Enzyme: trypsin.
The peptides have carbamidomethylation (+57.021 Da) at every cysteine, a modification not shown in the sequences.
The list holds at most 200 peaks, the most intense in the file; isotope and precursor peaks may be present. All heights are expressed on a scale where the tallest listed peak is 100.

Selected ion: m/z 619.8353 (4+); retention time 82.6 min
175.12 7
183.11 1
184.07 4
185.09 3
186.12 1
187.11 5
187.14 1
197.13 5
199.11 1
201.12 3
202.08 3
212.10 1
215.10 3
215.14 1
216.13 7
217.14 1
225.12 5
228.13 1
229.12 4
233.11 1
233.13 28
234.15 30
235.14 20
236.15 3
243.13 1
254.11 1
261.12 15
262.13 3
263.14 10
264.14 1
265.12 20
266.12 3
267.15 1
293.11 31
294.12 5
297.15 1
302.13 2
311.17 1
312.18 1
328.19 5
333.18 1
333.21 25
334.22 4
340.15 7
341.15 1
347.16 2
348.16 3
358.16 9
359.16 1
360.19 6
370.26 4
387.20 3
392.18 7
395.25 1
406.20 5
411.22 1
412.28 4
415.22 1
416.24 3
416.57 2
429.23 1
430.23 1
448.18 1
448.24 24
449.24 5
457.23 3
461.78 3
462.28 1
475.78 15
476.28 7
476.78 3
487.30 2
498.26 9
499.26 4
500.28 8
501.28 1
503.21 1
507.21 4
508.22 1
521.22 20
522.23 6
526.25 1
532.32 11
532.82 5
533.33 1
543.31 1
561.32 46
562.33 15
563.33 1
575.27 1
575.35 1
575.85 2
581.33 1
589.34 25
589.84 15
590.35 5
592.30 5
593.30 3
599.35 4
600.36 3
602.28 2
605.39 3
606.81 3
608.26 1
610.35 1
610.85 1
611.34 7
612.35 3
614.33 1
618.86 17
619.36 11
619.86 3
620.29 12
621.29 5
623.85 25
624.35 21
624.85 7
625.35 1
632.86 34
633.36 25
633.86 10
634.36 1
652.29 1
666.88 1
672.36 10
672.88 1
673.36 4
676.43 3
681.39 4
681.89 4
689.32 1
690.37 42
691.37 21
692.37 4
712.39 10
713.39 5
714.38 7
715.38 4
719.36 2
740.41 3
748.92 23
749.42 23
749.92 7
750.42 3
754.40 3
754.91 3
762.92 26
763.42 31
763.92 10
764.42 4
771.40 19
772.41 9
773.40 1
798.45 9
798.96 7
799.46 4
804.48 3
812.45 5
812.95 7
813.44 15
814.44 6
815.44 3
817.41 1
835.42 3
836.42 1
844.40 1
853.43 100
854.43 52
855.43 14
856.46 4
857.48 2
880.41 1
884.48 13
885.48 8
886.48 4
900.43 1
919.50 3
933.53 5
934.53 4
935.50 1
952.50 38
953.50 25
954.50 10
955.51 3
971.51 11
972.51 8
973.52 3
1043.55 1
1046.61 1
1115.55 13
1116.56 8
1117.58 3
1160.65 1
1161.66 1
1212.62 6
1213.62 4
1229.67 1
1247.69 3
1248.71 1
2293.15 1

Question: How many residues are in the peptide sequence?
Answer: 21 amino acid residues.

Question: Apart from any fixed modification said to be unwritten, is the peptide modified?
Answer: The answer is no.

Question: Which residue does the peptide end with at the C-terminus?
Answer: Lysine [K].

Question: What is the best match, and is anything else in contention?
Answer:
  RVRPIAQELNSPYVYELDVSK (firm)

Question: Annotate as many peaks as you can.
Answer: 853.43 [y7] | 854.43 [y7 iso1] | 561.32 [y5] | 690.37 [y6] | 952.50 [y8] | 632.86 [b11^2] | 763.42 [b13^2 iso1] | 293.11 [int YE] | 234.15 [y2] | 233.13 [int PY-CO] | 762.92 [b13^2] | 953.50 [y8 iso1] | 333.21 [y3] | 623.85 [b11-H2O^2] | 633.36 [b11^2 iso1] | 589.34 [b10^2] | 448.24 [y4] | 624.35 [b11-H2O^2 iso1] | 691.37 [y6 iso1] | 521.22 [int YELD] | 235.14 [int YV-CO] | 265.12 [int YE-CO] | 589.84 [b10^2 iso1] | 261.12 [int PY] | 562.33 [y5 iso1] | 475.78 [b8^2] | 855.43 [y7 iso2] | 1115.55 [y9] | 532.32 [b9^2] | 263.14 [int YV] | 763.92 [b13^2 iso2] | 954.50 [y8 iso2] | 672.36 [y6-H2O] | 633.86 [b11^2 iso2] | 358.16 [int ELD] | 1116.56 [y9 iso1] | 624.85 [b11-H2O^2 iso2] | 340.15 [int ELD-H2O] | 476.28 [b8^2 iso1] | 392.18 [int VYE] | 812.95 [b14^2 iso1] | 216.13 [y2-H2O] | 522.23 [int YELD iso1] | 360.19 [int PYV] | 1212.62 [y10] | 812.45 [b14^2] | 225.12 [int EL-H2O] | 187.11 [int VS] | 449.24 [y4 iso1] | 532.82 [b9^2 iso1] | 590.35 [b10^2 iso2] | 933.53 [b8-NH3] | 294.12 [int YE iso1] | 406.20 [int YEL] | 328.19 [int LDV] | 412.28 [b3] | 764.42 [b13^2 iso3] | 681.39 [b12^2] | 184.07 [int NS-H2O] | 334.22 [y3 iso1] | 229.12 [int LD] | 692.37 [y6 iso2] | 681.89 [b12^2 iso1] | 1213.62 [y10 iso1] | 673.36 [y6-H2O iso1] | 457.23 [int ELDV] | 202.08 [int NS] | 605.39 [b5-NH3] | 804.48 [b7-NH3] | 676.43 [b6-NH3] | 476.78 [b8^2 iso2] | 262.13 [int PY iso1] | 236.15 [int YV-CO iso1] | 215.10 [int DV] | 754.91 [b13-NH3^2 iso1] | 835.42 [y7-H2O] | 1247.69 [b11-NH3] | 955.51 [y8 iso3] | 348.16 [int SPY] | 266.12 [int YE-CO iso1] | 754.40 [b13-NH3^2] | 606.81 [y10^2] | 185.09 [int SP] | 201.12 [int LD-CO] | 302.13 [int DVS] | 215.14 [int EL-CO] | 359.16 [int ELD iso1] | 228.13 [int LN] | 543.31 [y5-H2O] | 836.42 [y7-H2O iso1] | 625.35 [b11-H2O^2 iso3] | 430.23 [y4-H2O] | 341.15 [int ELD-H2O iso1] | 415.22 [int LDVS] | 533.33 [b9^2 iso2] | 264.14 [int YV iso1] | 563.33 [y5 iso2] | 1160.65 [b10-NH3] | 634.36 [b11^2 iso3] | 217.14 [y2-H2O iso1] | 395.25 [b3-NH3] | 243.13 [int EL] | 1046.61 [b9-NH3] | 1161.66 [b10-NH3 iso1]

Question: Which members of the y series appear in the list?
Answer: y2, y3, y4, y5, y6, y7, y8, y9 and y10.

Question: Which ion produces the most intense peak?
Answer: m/z 853.43 is identified as y7, representing the last 7 residues (YELDVSK), charge 1+.

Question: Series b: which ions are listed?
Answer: b3, b8, b9, b10, b11, b12, b13 and b14.